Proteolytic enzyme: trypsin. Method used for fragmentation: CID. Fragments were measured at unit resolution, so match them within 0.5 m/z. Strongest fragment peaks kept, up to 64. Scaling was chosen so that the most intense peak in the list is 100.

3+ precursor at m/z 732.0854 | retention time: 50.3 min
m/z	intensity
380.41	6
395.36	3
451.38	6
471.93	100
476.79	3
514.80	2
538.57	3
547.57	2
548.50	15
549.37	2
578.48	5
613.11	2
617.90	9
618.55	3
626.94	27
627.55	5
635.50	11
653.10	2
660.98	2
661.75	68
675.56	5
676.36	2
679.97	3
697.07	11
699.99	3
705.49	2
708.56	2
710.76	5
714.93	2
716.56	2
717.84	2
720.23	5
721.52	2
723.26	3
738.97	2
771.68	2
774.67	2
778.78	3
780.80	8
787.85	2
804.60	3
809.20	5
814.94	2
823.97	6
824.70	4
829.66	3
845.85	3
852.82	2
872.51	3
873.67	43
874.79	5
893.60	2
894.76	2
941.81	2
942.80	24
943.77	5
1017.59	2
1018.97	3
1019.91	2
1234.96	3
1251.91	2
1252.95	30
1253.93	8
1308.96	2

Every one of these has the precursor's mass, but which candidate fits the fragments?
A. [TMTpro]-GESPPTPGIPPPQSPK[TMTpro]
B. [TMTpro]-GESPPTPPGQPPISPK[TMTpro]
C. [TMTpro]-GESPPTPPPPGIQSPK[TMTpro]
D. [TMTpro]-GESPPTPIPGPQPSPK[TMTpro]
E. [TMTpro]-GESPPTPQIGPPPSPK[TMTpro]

It is B, [TMTpro]-GESPPTPPGQPPISPK[TMTpro]. The b and y ion matches total 10 for A, 14 for B, 10 for C, 10 for D and 11 for E.

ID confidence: 99%
Peak annotations: y2 548.50, y3 635.50, y5 845.85, y6 942.80, y6++ 471.93, y9++ 613.11, y10++ 661.75, y13++ 809.20, b3 578.48, b4 675.56, b6 873.67, b10 1252.95, b10++ 626.94, b10-H2O++ 617.90, y2 M+1 549.37, b6 M+1 874.79, y6 M+1 943.77, b10 M+1 1253.93